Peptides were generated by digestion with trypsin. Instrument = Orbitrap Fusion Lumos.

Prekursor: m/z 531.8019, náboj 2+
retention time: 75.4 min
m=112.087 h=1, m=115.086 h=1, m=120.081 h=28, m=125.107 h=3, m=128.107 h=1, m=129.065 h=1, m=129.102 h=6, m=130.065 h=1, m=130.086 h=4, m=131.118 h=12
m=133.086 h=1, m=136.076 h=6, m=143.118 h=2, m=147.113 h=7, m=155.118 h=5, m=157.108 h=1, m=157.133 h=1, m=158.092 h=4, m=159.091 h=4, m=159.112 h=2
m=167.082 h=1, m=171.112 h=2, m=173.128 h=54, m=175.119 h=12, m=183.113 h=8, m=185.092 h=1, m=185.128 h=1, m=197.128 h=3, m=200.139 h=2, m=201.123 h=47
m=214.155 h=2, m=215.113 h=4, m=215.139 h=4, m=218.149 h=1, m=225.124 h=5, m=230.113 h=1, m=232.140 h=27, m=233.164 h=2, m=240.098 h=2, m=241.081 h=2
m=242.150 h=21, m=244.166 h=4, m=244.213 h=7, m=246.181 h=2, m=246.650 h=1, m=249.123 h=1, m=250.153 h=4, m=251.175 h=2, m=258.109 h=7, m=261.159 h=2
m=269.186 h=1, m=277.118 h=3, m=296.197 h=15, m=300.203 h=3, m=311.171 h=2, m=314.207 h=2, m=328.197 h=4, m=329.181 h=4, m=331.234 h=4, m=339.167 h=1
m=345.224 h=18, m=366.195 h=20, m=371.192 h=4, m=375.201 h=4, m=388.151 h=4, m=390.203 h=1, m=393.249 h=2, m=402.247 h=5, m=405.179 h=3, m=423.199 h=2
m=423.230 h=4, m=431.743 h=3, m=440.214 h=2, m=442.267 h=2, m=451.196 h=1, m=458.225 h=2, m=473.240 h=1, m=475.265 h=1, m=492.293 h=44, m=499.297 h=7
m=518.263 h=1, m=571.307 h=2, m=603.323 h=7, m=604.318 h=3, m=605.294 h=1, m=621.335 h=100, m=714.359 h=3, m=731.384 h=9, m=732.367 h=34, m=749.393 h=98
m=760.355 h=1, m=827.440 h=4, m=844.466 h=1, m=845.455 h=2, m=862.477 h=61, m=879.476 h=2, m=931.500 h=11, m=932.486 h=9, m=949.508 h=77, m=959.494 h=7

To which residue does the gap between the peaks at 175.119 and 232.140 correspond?
For a gap of 57.021, the match is glycine (G), with residue mass 57.021.

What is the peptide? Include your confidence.
LSLQEFLGR (prob. 99%)

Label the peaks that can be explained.
112.087,immonium R-NH3
120.081,immonium F
143.118,internal-LG-CO
157.108,y1-H2O
158.092,y1-NH3
171.112,internal-LG
173.128,a2
175.119,y1
183.113,b2-H2O
201.123,b2
214.155,internal-LQ-CO
215.113,y2-NH3
230.113,internal-QE-CO
232.140,y2
233.164,internal-FL-CO
240.098,internal-QE-H2O
242.150,internal-LQ
246.650,y4 2+
249.123,internal-EF-CO
258.109,internal-QE
261.159,internal-FL
277.118,internal-EF
296.197,b3-H2O
311.171,y5 2+
314.207,b3
328.197,y3-NH3
329.181,internal-SLQ
345.224,y3
366.195,y6-H2O 2+
371.192,internal-LQE
375.201,y6 2+
390.203,internal-EFL
405.179,internal-QEF
423.230,y7-NH3 2+
431.743,y7 2+
442.267,b4
458.225,internal-SLQE
492.293,y4
518.263,internal-LQEF
571.307,b5
603.323,y5-H2O
621.335,y5
731.384,y6-H2O
732.367,y6-NH3
749.393,y6
844.466,y7-H2O
845.455,y7-NH3
862.477,y7
931.500,y8-H2O
932.486,y8-NH3
949.508,y8

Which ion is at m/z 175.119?
The annotation at m/z 175.119 is y1, which stands for the last residue (R), charge 1+.

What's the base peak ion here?
What appears at m/z 621.335 is y5, namely the last 5 residues (EFLGR), charge 1+.

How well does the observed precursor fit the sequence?
Theoretical m/z 531.8007; mass error +2.2 ppm.

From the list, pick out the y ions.
y1, y2, y3, y4, y5, y6, y7 and y8.